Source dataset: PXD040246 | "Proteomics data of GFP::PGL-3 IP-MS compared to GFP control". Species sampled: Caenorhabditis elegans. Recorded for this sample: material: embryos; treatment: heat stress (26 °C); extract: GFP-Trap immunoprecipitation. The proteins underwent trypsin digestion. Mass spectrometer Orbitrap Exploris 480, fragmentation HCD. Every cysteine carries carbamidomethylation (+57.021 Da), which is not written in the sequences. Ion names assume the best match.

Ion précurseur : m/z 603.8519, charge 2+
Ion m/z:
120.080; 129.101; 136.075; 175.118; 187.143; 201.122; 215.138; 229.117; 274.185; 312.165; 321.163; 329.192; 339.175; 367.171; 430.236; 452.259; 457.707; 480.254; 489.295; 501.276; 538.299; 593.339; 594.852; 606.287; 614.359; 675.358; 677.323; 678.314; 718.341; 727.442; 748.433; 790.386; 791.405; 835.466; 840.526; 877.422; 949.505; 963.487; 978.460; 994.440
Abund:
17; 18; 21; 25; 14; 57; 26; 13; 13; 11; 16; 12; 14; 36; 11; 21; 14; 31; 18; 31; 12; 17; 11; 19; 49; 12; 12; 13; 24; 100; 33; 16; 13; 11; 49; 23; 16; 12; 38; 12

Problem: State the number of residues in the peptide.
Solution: A total of 12 residues.

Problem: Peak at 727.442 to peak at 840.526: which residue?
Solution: It works out to 113.084, which fits leucine or isoleucine (L/I) (residue mass 113.084).

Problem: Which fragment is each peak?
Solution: [(175.118, "y1"), (329.192, "y3"), (430.236, "y4"), (501.276, "y5"), (614.359, "y6"), (727.442, "y7"), (840.526, "y8"), (489.295, "y9²⁺"), (367.171, "b4"), (480.254, "b5"), (593.339, "b6"), (312.165, "y3-NH3"), (339.175, "a4"), (452.259, "a5")]

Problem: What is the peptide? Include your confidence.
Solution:
#1 AGTHILIATPGR	0.99

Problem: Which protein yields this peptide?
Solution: RNA helicase (vbh-1, Q65XX1), residues 272 to 283.

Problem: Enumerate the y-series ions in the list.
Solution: y1, y3, y4, y5, y6, y7, y8 and y9.

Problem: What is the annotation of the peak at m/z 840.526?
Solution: At m/z 840.526 the ion is y8, which denotes the last 8 residues (ILIATPGR), charge 1+.

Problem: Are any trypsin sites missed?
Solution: Missed sites: 0.